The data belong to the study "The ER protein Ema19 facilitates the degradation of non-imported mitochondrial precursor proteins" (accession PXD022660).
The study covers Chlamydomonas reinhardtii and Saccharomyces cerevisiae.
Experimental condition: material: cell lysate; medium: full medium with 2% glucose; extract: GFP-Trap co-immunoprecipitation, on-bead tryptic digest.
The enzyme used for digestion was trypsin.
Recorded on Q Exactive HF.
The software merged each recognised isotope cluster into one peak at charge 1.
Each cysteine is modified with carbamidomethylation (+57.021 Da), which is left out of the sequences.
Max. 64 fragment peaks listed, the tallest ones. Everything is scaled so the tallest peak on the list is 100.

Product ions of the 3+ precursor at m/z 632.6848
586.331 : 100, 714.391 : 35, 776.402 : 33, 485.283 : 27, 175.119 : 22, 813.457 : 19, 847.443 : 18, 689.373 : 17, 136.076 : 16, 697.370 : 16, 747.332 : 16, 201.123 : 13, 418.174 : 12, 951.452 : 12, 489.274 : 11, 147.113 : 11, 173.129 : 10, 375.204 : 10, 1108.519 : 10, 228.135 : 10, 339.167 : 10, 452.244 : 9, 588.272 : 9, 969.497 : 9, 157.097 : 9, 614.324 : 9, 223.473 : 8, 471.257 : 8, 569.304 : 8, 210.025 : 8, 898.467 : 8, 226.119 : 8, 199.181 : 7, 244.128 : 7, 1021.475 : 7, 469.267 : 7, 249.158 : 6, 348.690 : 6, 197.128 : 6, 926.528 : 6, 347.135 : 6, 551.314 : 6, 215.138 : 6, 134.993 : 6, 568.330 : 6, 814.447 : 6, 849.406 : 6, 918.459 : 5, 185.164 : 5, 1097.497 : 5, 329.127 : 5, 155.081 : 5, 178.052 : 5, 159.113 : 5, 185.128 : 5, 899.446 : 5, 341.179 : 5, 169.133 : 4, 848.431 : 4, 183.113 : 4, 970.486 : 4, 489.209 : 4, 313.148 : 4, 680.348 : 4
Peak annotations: y1+ +R at 175.119, y20++ at 898.467, b7+ at 569.304
Suggested sequence: VAAANAAAAAQRAAVGTASPR selected as M+1, 45%
Neutral mass: 1895.033 Da (M+1 peak)